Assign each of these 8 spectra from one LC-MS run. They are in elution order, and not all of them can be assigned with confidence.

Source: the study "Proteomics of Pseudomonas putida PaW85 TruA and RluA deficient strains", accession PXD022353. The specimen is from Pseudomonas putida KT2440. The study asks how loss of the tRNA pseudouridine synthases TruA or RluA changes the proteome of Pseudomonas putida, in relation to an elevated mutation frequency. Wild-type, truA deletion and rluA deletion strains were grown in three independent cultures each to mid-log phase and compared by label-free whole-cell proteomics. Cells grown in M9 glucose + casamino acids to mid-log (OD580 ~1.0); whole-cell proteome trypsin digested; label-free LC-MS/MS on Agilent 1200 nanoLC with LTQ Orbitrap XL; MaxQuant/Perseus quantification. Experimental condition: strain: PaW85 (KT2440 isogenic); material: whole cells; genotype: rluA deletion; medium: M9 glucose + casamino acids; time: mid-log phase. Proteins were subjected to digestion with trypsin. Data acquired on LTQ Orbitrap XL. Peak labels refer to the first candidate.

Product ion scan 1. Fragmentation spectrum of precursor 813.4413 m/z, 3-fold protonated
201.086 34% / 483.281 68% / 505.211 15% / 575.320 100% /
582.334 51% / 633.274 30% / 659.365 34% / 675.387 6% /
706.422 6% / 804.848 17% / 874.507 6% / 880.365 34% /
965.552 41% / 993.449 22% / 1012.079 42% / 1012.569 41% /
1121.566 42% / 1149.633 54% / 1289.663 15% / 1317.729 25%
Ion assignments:
582.334,y6
965.552,y10
483.281,y10(2+)
1149.633,y12
575.320,y12(2+)
1317.729,y14
659.365,y14(2+)
1012.079,y22(2+)
201.086,b2
Best match: AESQPVAKPAAAPAPSPASKPAAAPR
Match confidence: 0.60
Also possible: none close

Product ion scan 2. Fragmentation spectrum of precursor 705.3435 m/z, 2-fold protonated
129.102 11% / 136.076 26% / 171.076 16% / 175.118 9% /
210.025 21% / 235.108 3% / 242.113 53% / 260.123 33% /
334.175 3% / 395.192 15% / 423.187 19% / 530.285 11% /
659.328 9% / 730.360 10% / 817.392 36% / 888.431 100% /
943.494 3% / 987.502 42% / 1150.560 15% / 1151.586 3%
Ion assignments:
175.118,y1
530.285,y4
659.328,y5
730.360,y6
817.392,y7
888.431,y8
987.502,y9
1150.560,y10
260.123,b3
423.187,b4
171.076,b2-18
242.113,b3-18
395.192,a4
235.108,int AY
334.175,int AYV
136.076,immonium Y
Best match: STAYVASAEHFAR
Match confidence: 0.99
Also possible: none close
Chemical formula: C62H92N18O20
Intensity explained: 91%
Species: Pseudomonas putida

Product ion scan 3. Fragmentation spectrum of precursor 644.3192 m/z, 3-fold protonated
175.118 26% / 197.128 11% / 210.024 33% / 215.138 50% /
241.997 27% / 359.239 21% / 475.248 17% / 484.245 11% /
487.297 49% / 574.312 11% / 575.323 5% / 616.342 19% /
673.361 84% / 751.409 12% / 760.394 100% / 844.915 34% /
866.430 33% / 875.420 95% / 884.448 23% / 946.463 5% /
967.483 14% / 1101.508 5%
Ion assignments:
175.118,y1
359.239,y3
487.297,y4
616.342,y5
673.361,y6
760.394,y7
875.420,y8
946.463,y9
844.915,y16(2+)
884.448,b8
751.409,b7-18
866.430,b8-18
967.483,b9-18
484.245,b9-18(2+)
215.138,a2
Best match: ELGVRDVDTADSGEQALR
Match confidence: 0.99
Also possible: none close
Chemical formula: C78H131N25O32
Intensity explained: 84%
Species: Pseudomonas putida

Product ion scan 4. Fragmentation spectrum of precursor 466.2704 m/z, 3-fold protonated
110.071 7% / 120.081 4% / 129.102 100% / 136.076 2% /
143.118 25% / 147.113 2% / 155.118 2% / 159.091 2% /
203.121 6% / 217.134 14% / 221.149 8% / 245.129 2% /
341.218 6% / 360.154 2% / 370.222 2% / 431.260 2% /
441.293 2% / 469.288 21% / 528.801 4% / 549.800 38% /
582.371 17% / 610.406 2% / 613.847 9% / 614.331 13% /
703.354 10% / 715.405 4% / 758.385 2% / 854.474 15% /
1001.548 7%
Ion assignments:
147.113,y1
341.218,y3
610.406,y5
370.222,y6(2+)
854.474,y7
1001.548,y8
549.800,y9(2+)
613.847,y10(2+)
528.801,b9(2+)
129.102,y1-18
143.118,a2
360.154,int PFD
758.385,int PFDELR
120.081,immonium F
Best match: GLKPFDELRPPK
Match confidence: 0.85
Also possible: GLKPFEDLRPPK, probability 0.10
More than one peptide fits the precursor and some of the fragments.
Chemical formula: C65H105N17O17
Intensity explained: 66%
Species: Pseudomonas putida
Probable co-eluting peptide: VRNVIVNGINIGK/3 at m/z 465.95, with y4 431.260, b4 469.288, b5 582.371, y7 715.405

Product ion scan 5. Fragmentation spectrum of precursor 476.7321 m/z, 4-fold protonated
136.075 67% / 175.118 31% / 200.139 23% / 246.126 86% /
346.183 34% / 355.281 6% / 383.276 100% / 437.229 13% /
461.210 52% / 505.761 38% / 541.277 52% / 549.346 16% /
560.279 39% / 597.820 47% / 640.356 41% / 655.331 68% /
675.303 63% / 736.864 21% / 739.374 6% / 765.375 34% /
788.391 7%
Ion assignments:
175.118,y1
437.229,y7(2+)
505.761,y8(2+)
541.277,y9(2+)
597.820,y10(2+)
655.331,y11(2+)
736.864,y12(2+)
765.375,y13(2+)
246.126,a2
136.075,immonium Y
Best match: C(+57.02)LTGYDLAHLRDEQGR
Match confidence: 0.99
Also possible: none close
Chemical formula: C79H126N26O27S
Intensity explained: 54%
Species: Pseudomonas putida
Probable co-eluting peptide: RIIPC(+57.02)LDVDNGR/3 at m/z 476.59, with y3 346.183, b3 383.276, y4 461.210, y5 560.279, b5 640.356, y6 675.303, y7 788.391

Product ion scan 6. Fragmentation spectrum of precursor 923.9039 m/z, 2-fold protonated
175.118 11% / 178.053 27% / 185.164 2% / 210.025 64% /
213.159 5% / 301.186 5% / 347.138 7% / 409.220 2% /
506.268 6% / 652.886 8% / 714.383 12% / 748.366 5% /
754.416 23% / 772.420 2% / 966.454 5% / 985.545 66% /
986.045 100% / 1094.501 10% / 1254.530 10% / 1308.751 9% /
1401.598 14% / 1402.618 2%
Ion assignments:
175.118,y1
409.220,y3
506.268,y4
748.366,y7
1094.501,y11
1254.530,y12
1401.598,y13
347.138,b3
Best match: SVC(+57.02)VFC(+57.02)GASMGANPAYR
Match confidence: 0.99
Also possible: none close
Chemical formula: C77H119N23O24S3
Intensity explained: 16%
Species: Pseudomonas putida

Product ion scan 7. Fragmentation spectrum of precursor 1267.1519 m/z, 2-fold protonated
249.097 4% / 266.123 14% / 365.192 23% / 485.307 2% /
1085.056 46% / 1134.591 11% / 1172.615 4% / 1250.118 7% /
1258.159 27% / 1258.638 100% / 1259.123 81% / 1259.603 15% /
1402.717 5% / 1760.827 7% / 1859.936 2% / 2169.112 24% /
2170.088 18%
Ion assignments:
1172.615,y11
1402.717,y13
1760.827,y16
2169.112,y20
1085.056,y20(2+)
1134.591,y21(2+)
266.123,b2
365.192,b3
249.097,b2-17
1258.159,p-18(2+)
1258.638,p-17(2+)
Best match: QHVPVLVNEDMVGHKLGEFAGTR
Match confidence: 0.90
Also possible: none close
Chemical formula: C111H177N33O33S
Intensity explained: 68%
Species: Pseudomonas putida

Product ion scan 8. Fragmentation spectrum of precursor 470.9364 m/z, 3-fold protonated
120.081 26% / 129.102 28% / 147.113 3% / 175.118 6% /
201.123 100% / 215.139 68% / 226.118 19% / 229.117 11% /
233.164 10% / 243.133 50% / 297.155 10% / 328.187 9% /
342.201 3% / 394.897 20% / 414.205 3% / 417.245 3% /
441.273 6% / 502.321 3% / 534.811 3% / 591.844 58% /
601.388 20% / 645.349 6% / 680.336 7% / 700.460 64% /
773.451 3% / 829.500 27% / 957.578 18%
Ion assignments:
175.118,y1
417.245,y3
645.349,y5
773.451,y6
957.578,y8
591.844,y10(2+)
394.897,y10(3+)
229.117,b2
534.811,y9-17(2+)
201.123,a2
297.155,int PQA
342.201,int EVL
Best match: DLPQALKEVLER
Match confidence: 0.99
Also possible: none close
Chemical formula: C62H107N17O20
Intensity explained: 41%
Species: Pseudomonas putida